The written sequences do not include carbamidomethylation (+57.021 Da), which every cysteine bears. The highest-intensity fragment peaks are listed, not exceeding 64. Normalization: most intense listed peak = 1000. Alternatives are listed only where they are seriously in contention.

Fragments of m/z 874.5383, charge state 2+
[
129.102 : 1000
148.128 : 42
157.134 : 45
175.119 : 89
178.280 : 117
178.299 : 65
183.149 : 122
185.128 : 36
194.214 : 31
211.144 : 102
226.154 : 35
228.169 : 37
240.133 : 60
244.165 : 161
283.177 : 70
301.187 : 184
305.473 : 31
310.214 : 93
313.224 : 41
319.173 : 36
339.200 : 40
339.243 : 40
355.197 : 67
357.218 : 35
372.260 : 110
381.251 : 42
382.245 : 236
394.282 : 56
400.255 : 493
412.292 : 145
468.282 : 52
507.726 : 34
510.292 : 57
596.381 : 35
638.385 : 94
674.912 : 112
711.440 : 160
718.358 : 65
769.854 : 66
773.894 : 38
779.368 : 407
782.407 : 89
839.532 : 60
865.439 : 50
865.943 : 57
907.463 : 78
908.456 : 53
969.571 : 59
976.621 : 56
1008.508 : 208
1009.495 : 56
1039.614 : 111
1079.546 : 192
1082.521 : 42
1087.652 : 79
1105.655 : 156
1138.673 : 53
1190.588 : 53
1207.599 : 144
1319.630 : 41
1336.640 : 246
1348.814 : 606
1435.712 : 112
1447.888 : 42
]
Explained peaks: 129.10 y1-H2O | 226.15 y2-H2O | 244.17 y2 | 283.18 b3-H2O | 301.19 b3 | 310.21 internal VPL | 355.20 y3-H2O | 372.26 a4 | 381.25 internal PLVA | 382.25 b4-H2O | 400.26 b4 | 468.28 internal EKPL | 510.29 internal PLVAE | 596.38 y5-H2O | 638.39 internal PLVAEK | 674.91 y12^2 | 711.44 y6 | 839.53 y7 | 1039.61 y9 | 1138.67 y10 | 1348.81 y12 | 1447.89 y13
Call: ATKVPLVAEKPLKEPK
Confidence in the match: 90%
Theoretical neutral mass: 1747.0608 Da | Error: +0.7 ppm | Bonds covered: 7 of 15 | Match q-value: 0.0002 | Protein: Glycine--tRNA ligase (Gars1, Q9CZD3) | Taxon: Mus musculus | Precursor neutral mass: 1747.062 Da

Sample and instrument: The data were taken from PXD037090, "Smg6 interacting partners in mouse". The sample was prepared from Mus musculus. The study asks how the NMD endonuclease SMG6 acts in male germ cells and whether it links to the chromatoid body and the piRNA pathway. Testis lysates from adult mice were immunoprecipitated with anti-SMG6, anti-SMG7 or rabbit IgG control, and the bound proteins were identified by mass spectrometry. Sample conditions: material: chromatoid body from testis; genotype: Smg6 germ-cell conditional knockout (Ngn3-Cre); extract: DDX4 immunoprecipitation (chromatoid body isolation). The proteins underwent trypsin digestion. Mass spectrometer: LTQ Orbitrap Elite. Fragmentation method: HCD.